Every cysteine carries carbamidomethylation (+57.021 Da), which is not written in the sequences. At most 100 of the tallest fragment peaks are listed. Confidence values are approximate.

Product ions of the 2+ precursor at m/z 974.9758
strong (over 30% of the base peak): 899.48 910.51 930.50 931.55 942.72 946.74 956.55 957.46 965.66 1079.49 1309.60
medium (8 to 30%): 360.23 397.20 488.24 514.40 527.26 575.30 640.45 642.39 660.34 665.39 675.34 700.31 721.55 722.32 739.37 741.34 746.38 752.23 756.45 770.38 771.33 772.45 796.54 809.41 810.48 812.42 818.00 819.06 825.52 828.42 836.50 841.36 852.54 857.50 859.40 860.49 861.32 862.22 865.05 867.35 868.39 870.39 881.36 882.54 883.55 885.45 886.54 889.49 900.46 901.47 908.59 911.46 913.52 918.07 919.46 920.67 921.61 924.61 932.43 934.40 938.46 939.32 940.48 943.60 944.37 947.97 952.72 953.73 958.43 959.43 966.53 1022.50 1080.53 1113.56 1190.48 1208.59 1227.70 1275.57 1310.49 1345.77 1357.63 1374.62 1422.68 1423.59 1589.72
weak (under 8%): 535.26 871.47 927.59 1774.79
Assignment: GGLDAIITEGGENFSQGQR
Probability: 0.99
Mods: none
Elemental formula: C81H129N25O31
Error: +4.3 ppm
Backbone bonds with an ion: 13 of 18
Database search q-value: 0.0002
Cleavage: one end was not made by the enzyme
Stretches of unproven order: L3-I6, G11-E12, G17-Q18
Marked peaks:
360.23,y3
488.24,y4
575.30,y5
722.32,y6
836.50,y7
1022.50,y9
1079.49,y10
1208.59,y11
1309.60,y12
1422.68,y13
918.07,y17++
946.74,y18++
527.26,b6
640.45,b7
741.34,b8
870.39,b9
927.59,b10
1113.56,b12
1227.70,b13
1374.62,b14
1589.72,b16
1774.79,b18
1357.63,b14-NH3
899.48,a10
956.55,a11
852.54,b9-H2O or y16-H2O++
1080.53,y10 13C
1310.49,y12 13C
1423.59,y13 13C

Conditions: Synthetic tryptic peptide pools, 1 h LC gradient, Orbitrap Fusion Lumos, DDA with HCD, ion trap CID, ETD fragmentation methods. The sample: run type: standard; material: synthetic tryptic peptide pool. The experiment used CID for fragmentation. MS2 resolution: low (0.5 m/z tolerance). Origin: chemical peptide synthesis.